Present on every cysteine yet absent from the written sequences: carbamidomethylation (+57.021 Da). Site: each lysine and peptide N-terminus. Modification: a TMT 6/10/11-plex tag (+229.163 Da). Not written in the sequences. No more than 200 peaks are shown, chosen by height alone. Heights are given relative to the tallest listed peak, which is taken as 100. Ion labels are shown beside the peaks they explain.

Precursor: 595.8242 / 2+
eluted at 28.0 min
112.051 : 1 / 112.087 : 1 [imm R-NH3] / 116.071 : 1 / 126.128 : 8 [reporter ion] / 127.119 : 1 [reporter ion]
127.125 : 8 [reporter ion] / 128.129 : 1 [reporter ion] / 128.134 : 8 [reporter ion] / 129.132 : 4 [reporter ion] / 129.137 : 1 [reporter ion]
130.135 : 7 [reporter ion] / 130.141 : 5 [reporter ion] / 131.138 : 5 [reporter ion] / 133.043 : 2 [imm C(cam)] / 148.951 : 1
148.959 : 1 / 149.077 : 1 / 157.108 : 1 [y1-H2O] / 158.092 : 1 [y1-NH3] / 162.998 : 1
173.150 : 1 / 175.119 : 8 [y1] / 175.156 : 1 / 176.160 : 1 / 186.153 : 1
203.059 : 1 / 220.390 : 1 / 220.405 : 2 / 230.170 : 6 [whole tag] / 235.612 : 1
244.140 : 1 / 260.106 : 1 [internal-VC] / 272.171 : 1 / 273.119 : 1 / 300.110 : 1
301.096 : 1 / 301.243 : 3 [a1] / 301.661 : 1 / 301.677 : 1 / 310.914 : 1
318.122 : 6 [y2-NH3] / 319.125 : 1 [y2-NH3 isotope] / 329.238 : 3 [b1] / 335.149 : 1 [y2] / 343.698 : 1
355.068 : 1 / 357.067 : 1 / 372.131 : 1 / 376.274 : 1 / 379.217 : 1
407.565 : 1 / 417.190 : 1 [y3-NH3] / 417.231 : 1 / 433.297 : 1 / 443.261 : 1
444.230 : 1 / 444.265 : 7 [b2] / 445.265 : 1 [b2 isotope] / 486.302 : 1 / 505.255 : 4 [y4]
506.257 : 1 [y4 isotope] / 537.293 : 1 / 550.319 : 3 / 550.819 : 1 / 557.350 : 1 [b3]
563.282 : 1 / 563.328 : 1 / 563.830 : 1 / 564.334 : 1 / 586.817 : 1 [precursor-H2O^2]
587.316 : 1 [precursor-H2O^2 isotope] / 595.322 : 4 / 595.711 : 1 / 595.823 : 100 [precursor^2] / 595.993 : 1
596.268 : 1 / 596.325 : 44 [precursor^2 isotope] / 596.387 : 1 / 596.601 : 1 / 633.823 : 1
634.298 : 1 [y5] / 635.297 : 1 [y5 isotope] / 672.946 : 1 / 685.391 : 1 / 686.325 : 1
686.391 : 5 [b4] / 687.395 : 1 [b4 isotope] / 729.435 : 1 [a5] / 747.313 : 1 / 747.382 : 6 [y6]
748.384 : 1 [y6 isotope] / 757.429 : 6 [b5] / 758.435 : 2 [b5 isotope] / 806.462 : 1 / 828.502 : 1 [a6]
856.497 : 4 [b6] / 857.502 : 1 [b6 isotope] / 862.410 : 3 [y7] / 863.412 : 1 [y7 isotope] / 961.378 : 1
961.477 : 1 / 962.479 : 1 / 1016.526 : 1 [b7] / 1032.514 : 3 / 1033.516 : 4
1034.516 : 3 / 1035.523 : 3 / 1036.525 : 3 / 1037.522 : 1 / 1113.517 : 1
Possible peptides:
- VDIEAVCR	99%
Mods: only the fixed ones; Formula: C47[13C]4H88N13[15N]O16S; Calculated monoisotopic mass: 1189.6328 Da; Precursor mass error: +0.9 ppm; Matched intensity: 84%; Bonds covered: 7 of 7; Protein match: Indolepyruvate oxidoreductase subunit IorA (iorA, A0ABX6NCR0)

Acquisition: Source species: Oceanidesulfovibrio marinus. The protein sample was treated with trypsin for digestion. Run on Q Exactive Plus, fragmented with HCD.